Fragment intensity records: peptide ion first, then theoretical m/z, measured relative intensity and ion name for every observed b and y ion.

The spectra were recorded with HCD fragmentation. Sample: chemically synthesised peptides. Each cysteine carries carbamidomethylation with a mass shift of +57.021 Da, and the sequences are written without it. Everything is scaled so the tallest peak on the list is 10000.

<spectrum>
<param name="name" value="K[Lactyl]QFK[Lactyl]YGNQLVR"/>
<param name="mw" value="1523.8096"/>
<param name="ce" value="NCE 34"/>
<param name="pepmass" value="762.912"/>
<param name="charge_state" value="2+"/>
<moz>175.119 274.187 329.182 387.271 476.250 515.330 629.373 676.366 686.394 849.458 1049.574 1196.642 1324.701</moz>
<int>3735 731 5244 1017 2512 446 462 362 4651 7583 4551 10000 1170</int>
<assignment>"y1" "y2" "b2" "y3" "b3" "y4" "y5" "b4" "y6" "y7" "y8" "y9" "y10"</assignment>
</spectrum>

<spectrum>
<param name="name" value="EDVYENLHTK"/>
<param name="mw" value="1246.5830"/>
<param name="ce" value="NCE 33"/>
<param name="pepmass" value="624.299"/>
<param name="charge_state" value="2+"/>
<moz>147.113 245.077 248.160 344.145 371.198 385.219 452.730 498.303 502.264 507.209 551.246 612.346 636.251 741.389 863.378 904.452 1003.521 1118.548</moz>
<int>1508 10000 2181 2085 107 4202 1464 1077 483 131 75 3740 135 6191 186 9512 1520 500</int>
<assignment>"y1" "b2" "y2" "b3" "y6++" "y3" "y7++" "y4" "y8++" "b4" "b9++" "y5" "b5" "y6" "b7" "y7" "y8" "y9"</assignment>
</spectrum>

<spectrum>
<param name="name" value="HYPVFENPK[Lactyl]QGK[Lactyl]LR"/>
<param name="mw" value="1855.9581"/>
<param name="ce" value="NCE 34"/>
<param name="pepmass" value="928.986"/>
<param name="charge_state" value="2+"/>
<moz>175.119 288.203 301.130 545.341 970.568 1084.611 1312.632 1556.843</moz>
<int>2710 354 10000 944 1763 1488 363 3127</int>
<assignment>"y1" "y2" "b2" "y4" "y7" "y8" "b10" "y12"</assignment>
</spectrum>

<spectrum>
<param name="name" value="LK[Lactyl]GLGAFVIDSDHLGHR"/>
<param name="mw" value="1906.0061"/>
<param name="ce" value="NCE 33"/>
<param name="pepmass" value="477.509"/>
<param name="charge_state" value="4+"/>
<moz>175.119 310.175 312.178 314.207 367.688 369.199 371.229 411.204 468.718 482.283 484.313 525.260 541.334 574.794 612.372 619.342 648.328 734.369 759.440 821.401 858.508 936.428 1049.512</moz>
<int>4177 3259 1261 1003 956 6367 1893 4692 10000 4546 425 9595 1212 2810 3430 3550 382 1118 1807 2852 281 5405 906</int>
<assignment>"y1" "y5++" "y2" "b2" "y6++" "y3" "b3" "y7++" "y8++" "y4" "b4" "y9++" "b5" "y10++" "b6" "y5" "y11++" "y6" "b7" "y7" "b8" "y8" "y9"</assignment>
</spectrum>

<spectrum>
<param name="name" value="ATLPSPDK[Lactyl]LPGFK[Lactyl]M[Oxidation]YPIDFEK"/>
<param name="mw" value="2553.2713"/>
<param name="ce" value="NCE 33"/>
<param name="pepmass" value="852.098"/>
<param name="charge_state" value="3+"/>
<moz>147.113 173.092 276.155 286.176 326.171 374.697 423.224 456.229 538.251 651.335 748.388 780.376 911.451 952.479 994.490 995.541 1058.486 1092.594 1258.602 1462.692 1559.745</moz>
<int>3945 1335 2462 891 1733 1262 1952 912 3430 2208 10000 5298 4185 2261 2666 1198 2065 1027 1669 3044 3899</int>
<assignment>"y1" "b2" "y2" "b3" "y5++" "y6++" "y3" "y7++" "y4" "y5" "y6" "y12++" "y7" "b16++" "y15++" "b9" "y8" "b10" "y9" "y11" "y12"</assignment>
</spectrum>

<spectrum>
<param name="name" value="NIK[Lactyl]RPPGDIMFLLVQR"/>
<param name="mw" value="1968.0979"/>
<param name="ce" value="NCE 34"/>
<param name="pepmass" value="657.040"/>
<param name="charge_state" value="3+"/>
<moz>175.119 228.134 303.178 402.246 428.250 475.756 515.330 532.298 584.351 597.819 628.414 693.384 771.435 775.482 871.493 906.523 928.035 950.505 1019.607 1063.589 1194.630 1288.708 1341.698 1385.761</moz>
<int>5210 1967 942 2520 505 928 5342 1177 945 871 4800 1370 1990 6328 10000 3684 884 5923 1667 2235 1797 558 745 1532</int>
<assignment>"y1" "b2" "y2" "y3" "b3" "b8++" "y4" "b9++" "b4" "b10++" "y5" "y12++" "y13++" "y6" "y14++" "y7" "y15++" "b8" "y8" "b9" "b10" "y11" "b11" "y12"</assignment>
</spectrum>

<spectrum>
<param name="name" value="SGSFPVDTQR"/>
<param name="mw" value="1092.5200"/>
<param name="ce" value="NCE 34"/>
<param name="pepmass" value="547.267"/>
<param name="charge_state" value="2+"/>
<moz>145.061 175.119 232.093 303.178 358.190 379.161 404.225 431.725 519.252 618.321 715.373 862.442 949.474 1006.495</moz>
<int>733 525 1720 102 2590 40 1442 317 1442 1241 10000 613 257 53</int>
<assignment>"b2" "y1" "b3" "y2" "y6++" "b4" "y3" "y7++" "y4" "y5" "y6" "y7" "y8" "y9"</assignment>
</spectrum>

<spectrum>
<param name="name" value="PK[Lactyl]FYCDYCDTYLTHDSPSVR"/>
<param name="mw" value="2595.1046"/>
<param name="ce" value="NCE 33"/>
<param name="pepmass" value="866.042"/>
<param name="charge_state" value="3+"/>
<moz>175.119 274.187 298.176 399.199 445.245 449.723 458.272 506.265 545.304 587.796 608.308 638.320 660.331 797.390 898.438 1011.522 1174.585 1275.633 1390.660</moz>
<int>3599 363 10000 2251 4084 1449 2979 517 9702 464 1223 707 4780 5234 9702 5234 2603 1720 1458</int>
<assignment>"y1" "y2" "b2" "y7++" "b3" "y8++" "y4" "y9++" "y5" "y10++" "b4" "y11++" "y6" "y7" "y8" "y9" "y10" "y11" "y12"</assignment>
</spectrum>